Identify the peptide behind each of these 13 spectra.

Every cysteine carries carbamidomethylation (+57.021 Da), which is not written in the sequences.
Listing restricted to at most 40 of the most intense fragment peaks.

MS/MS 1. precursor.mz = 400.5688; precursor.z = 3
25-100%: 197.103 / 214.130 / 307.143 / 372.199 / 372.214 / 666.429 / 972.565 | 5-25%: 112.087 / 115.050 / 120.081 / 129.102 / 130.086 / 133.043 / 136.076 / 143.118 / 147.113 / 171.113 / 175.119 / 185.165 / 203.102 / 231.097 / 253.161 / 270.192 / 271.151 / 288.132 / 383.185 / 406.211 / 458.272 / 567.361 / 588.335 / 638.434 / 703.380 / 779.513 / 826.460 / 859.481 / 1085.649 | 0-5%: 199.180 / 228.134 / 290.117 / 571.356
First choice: GGIIRPTVVCK (secure)
Annotated peaks: {"112.087": "imm(R-NH3)", "115.050": "b2", "129.102": "y1-H2O", "130.086": "y1-NH3", "133.043": "imm(C(cam))", "147.113": "y1", "228.134": "b3", "290.117": "y2-NH3", "307.143": "y2", "406.211": "y3", "703.380": "y6", "859.481": "y7", "972.565": "y8", "1085.649": "y9"}

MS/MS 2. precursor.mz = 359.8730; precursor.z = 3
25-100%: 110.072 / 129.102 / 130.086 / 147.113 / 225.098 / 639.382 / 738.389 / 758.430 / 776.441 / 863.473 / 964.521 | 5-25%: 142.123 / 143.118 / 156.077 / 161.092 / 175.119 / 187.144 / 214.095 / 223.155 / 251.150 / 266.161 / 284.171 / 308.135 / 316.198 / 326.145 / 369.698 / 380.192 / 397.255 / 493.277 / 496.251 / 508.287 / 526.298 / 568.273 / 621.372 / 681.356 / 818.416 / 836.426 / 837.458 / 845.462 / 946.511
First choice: LTSHLELHK (secure)
Annotated peaks: {"110.072": "imm(H)", "129.102": "y1-H2O", "130.086": "y1-NH3", "147.113": "y1", "187.144": "a2", "223.155": "int HL-CO", "225.098": "int SH", "251.150": "int HL", "266.161": "y2-H2O", "284.171": "y2", "308.135": "int TSH-H2O", "326.145": "int TSH", "380.192": "int HLE", "397.255": "y3", "493.277": "int HLEL", "508.287": "y4-H2O", "526.298": "y4", "621.372": "y5-H2O", "639.382": "y5", "681.356": "b6", "758.430": "y6-H2O", "776.441": "y6", "845.462": "y7-H2O", "863.473": "y7", "946.511": "y8-H2O", "964.521": "y8"}

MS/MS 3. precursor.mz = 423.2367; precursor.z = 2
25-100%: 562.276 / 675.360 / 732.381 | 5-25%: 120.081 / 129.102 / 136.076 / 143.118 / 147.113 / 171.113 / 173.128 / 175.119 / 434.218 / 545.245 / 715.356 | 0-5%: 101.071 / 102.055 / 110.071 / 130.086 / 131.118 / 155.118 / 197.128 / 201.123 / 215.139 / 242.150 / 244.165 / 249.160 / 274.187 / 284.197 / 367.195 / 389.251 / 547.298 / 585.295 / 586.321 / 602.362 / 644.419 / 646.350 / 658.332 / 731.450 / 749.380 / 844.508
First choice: LGLQCVR (secure)
Annotated peaks: {"101.071": "imm(Q)", "143.118": "a2", "171.113": "b2", "175.119": "y1", "242.150": "int LQ", "274.187": "y2", "284.197": "b3", "434.218": "y3", "545.245": "y4-NH3", "562.276": "y4", "658.332": "y5-NH3", "675.360": "y5", "715.356": "y6-NH3", "732.381": "y6"}

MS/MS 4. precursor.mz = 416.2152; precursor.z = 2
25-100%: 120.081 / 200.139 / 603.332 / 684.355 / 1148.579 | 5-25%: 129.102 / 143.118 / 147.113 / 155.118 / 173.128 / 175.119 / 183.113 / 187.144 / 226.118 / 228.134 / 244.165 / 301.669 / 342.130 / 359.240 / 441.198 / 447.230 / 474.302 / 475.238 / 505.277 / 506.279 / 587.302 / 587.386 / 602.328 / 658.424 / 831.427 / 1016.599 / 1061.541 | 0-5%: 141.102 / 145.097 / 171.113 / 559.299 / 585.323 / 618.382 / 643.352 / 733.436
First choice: FPDEVPK (probable)
Annotated peaks: {"120.081": "imm(F)", "129.102": "y1-H2O", "147.113": "y1", "244.165": "y2", "342.130": "int PDE", "441.198": "int PDEV", "587.302": "y5", "684.355": "y6", "831.427": "precursor"}

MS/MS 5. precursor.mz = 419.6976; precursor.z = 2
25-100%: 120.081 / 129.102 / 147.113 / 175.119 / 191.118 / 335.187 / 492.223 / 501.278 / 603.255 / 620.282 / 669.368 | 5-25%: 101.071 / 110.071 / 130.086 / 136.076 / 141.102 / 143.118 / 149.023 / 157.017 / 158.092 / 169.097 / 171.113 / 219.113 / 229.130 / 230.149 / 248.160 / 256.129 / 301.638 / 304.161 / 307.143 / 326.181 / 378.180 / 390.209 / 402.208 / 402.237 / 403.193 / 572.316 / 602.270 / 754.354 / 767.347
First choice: AFQNACK (secure)
Annotated peaks: {"101.071": "imm(Q)", "120.081": "imm(F)", "129.102": "y1-H2O", "130.086": "y1-NH3", "147.113": "y1", "191.118": "a2", "219.113": "b2", "307.143": "y2", "378.180": "y3", "492.223": "y4", "603.255": "y5-NH3", "620.282": "y5", "767.347": "y6"}

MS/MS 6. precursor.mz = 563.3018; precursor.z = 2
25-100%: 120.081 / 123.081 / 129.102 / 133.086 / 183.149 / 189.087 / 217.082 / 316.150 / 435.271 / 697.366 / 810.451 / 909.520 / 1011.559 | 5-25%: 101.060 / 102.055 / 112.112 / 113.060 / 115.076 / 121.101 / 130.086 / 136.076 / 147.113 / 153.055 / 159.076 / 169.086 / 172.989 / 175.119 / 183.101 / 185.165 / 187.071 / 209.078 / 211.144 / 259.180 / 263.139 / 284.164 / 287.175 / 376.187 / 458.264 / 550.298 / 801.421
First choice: SEVLFDLFR (secure)
Annotated peaks: {"102.055": "imm(E)", "120.081": "imm(F)", "175.119": "y1", "189.087": "a2", "217.082": "b2", "316.150": "b3", "376.187": "int LFD", "435.271": "y3", "550.298": "y4", "697.366": "y5", "810.451": "y6", "909.520": "y7"}

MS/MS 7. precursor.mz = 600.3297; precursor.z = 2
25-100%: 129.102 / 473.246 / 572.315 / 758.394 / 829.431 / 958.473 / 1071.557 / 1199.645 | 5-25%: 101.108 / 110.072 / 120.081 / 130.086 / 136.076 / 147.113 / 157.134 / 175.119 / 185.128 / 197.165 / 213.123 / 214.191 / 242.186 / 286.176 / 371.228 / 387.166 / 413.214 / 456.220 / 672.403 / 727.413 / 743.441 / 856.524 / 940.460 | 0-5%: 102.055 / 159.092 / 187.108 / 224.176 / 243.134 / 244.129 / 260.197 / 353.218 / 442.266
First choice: KIEAWVPGSGR (secure)
Annotated peaks: {"101.108": "a1", "102.055": "imm(E)", "159.092": "imm(W)", "175.119": "y1", "214.191": "a2", "224.176": "b2-H2O", "242.186": "b2", "243.134": "int IE", "353.218": "b3-H2O", "371.228": "b3", "387.166": "int EAW", "442.266": "b4", "456.220": "y5-NH3", "473.246": "y5", "572.315": "y6", "727.413": "b6", "758.394": "y7", "829.431": "y8", "940.460": "y9-H2O", "958.473": "y9", "1071.557": "y10", "1199.645": "precursor"}

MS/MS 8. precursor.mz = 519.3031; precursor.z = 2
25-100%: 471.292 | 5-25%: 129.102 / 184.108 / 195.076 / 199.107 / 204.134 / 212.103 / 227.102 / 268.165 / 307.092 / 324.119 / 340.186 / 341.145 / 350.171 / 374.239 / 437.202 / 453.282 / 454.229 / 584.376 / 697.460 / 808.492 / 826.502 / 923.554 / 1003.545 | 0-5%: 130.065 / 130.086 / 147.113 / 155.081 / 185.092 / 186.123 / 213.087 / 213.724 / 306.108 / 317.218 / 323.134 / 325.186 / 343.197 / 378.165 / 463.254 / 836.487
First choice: NPELIPGLGK (secure)
Annotated peaks: {"129.102": "y1-H2O", "130.086": "y1-NH3", "147.113": "y1", "155.081": "int PG", "184.108": "a2", "186.123": "y2-H2O", "195.076": "b2-NH3", "199.107": "int PE-CO", "204.134": "y2", "212.103": "b2", "227.102": "int PE", "268.165": "int IPG", "317.218": "y3", "323.134": "b3-H2O", "324.119": "b3-NH3", "325.186": "int PGLG", "340.186": "int PEL", "341.145": "b3", "374.239": "y4", "437.202": "b4-NH3", "454.229": "b4", "471.292": "y5", "584.376": "y6", "697.460": "y7", "808.492": "y8-H2O", "826.502": "y8", "923.554": "y9"}

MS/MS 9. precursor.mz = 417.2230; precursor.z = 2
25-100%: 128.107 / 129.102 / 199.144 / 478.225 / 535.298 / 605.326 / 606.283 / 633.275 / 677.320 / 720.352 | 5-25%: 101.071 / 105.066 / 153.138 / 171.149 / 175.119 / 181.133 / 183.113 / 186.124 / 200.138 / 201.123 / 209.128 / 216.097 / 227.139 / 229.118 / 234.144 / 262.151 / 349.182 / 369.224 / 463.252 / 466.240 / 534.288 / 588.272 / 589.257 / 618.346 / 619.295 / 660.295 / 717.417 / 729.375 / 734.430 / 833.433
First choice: IDAASAASK (probable)
Annotated peaks: {"129.102": "y1-H2O", "201.123": "a2", "229.118": "b2", "234.144": "y2", "463.252": "y5", "534.288": "y6", "605.326": "y7", "720.352": "y8", "833.433": "precursor"}

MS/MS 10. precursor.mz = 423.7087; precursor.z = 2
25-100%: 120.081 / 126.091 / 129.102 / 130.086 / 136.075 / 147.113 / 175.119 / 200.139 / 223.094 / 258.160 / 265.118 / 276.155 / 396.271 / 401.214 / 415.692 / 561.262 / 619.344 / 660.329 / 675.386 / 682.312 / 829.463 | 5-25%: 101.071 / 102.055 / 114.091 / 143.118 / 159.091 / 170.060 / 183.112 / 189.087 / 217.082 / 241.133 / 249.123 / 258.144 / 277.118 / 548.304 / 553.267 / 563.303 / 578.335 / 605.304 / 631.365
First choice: WVGEAER (probable)
Annotated peaks: {"102.055": "imm(E)", "159.091": "imm(W)", "175.119": "y1", "258.160": "a2", "561.262": "y5", "660.329": "y6"}

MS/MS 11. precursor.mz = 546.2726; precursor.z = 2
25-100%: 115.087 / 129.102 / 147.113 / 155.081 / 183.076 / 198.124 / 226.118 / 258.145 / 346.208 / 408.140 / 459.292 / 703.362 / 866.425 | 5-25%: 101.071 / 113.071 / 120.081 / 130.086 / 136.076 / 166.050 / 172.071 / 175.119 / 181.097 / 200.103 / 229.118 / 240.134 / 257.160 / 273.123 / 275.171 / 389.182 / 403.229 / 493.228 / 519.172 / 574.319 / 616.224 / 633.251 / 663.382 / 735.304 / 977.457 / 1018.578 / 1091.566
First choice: KEEDMLAQK (probable)
Annotated peaks: {"101.071": "imm(Q)", "129.102": "y1-H2O", "130.086": "y1-NH3", "147.113": "y1", "240.134": "b2-H2O", "257.160": "y2-H2O", "258.145": "b2", "275.171": "y2", "346.208": "y3", "459.292": "y4", "616.224": "b5-NH3", "633.251": "b5"}

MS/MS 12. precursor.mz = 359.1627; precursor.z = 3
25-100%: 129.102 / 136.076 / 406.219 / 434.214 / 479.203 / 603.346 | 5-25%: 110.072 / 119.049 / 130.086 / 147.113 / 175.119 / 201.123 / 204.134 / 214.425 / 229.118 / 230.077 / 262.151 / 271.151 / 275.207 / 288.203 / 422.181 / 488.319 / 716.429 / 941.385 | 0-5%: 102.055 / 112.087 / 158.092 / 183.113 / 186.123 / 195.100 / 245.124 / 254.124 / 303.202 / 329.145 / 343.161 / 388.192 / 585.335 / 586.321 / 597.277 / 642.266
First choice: RNYYGCSR (secure)
Annotated peaks: {"112.087": "imm(R-NH3)", "136.076": "imm(Y)", "158.092": "y1-NH3", "175.119": "y1", "245.124": "y2-NH3", "254.124": "b2-NH3", "262.151": "y2", "271.151": "b2", "406.219": "a3", "422.181": "y3", "434.214": "b3", "479.203": "y4", "597.277": "b4", "642.266": "y5"}

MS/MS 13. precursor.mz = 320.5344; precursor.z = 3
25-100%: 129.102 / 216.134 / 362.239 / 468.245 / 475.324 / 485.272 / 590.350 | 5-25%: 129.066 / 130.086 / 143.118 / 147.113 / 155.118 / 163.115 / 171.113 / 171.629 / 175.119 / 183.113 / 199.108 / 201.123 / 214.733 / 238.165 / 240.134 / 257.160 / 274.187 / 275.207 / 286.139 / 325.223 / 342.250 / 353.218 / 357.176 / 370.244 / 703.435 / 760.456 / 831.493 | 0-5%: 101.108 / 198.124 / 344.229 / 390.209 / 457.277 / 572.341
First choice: KAGIDLSKK (secure)
Annotated peaks: {"101.108": "a1", "129.066": "int AG", "129.102": "y1-H2O", "130.086": "y1-NH3", "143.118": "int GI-CO", "147.113": "y1", "171.113": "int GI", "183.113": "b2-NH3", "198.124": "int SK-H2O", "201.123": "int LS", "216.134": "int SK", "238.165": "y4++", "240.134": "b3-NH3", "257.160": "b3", "275.207": "y2", "286.139": "int GID", "342.250": "a4", "344.229": "y3-H2O", "353.218": "b4-NH3", "357.176": "int AGID", "362.239": "y3", "370.244": "b4", "457.277": "a5", "468.245": "b5-NH3", "475.324": "y4", "485.272": "b5", "572.341": "y5-H2O", "590.350": "y5", "703.435": "y6", "760.456": "y7", "831.493": "y8"}

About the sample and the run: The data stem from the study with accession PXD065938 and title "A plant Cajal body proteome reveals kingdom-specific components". The analysed material came from Nicotiana benthamiana. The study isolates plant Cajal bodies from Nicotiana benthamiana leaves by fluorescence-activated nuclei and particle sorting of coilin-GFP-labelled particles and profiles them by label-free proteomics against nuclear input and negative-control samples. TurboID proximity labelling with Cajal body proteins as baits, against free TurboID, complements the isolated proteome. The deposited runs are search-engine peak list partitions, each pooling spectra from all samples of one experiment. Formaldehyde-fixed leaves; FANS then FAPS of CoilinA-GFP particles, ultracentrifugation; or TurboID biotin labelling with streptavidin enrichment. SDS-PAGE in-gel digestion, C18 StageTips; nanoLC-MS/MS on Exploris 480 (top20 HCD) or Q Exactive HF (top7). The protease here was trypsin. Multiply charged fragments may be listed at their singly charged m/z, since the data were charge-deconvoluted.